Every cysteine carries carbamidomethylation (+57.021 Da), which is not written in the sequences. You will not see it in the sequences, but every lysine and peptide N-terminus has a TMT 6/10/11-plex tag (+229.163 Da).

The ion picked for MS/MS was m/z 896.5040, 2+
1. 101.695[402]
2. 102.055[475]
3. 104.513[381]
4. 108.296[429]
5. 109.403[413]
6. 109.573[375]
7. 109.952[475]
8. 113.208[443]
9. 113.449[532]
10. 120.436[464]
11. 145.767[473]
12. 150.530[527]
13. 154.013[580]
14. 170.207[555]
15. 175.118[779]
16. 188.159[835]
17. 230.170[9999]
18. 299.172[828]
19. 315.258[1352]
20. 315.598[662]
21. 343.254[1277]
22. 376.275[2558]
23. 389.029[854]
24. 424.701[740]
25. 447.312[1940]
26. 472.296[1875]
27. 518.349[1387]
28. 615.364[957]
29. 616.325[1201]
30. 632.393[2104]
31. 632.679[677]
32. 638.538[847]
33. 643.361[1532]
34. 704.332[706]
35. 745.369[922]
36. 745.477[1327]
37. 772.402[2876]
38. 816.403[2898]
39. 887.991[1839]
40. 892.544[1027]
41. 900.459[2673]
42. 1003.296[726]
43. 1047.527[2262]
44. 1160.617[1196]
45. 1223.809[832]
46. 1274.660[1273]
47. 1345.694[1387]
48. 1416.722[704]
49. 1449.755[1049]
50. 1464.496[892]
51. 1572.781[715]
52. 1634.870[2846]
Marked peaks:
102.055	E immonium
230.170	intact tag
299.172	internal-INA
315.258	a(1)
343.254	b(1)
376.275	y(1)
447.312	y(2)
472.296	b(2)
518.349	y(3)
615.364	y(4)-NH3
632.393	y(4)
643.361	b(4)
745.477	y(5)
772.402	b(5)
887.991	parent-NH3 2+
892.544	y(6)
900.459	b(6)
1047.527	b(7)
1160.617	b(8)
1274.660	b(9)
1345.694	b(10)
1416.722	b(11)
1449.755	y(11)
First choice: LEGNEQFINAAK
Confidence in the match: secure
Calculated monoisotopic mass: 1790.9932 Da | Precursor error: +0.1 ppm | Share of listed intensity explained: 65% | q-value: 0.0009 | Organism: Sus scrofa | Neutral mass: 1790.993 Da | Cleavage: one end was not made by the enzyme

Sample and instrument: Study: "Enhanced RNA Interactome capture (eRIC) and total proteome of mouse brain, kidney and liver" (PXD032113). The specimen is from Mus musculus. Ex vivo enhanced RNA interactome capture (eRIC) was used to define the RNA-bound proteomes of mouse brain, kidney and liver, comparing UV-crosslinked organ cryosections with non-crosslinked controls and with the total proteome input. Sample details: strain: C57BL/6J; genotype: wild type. Proteolysis: trypsin. Measured on Orbitrap Fusion Lumos.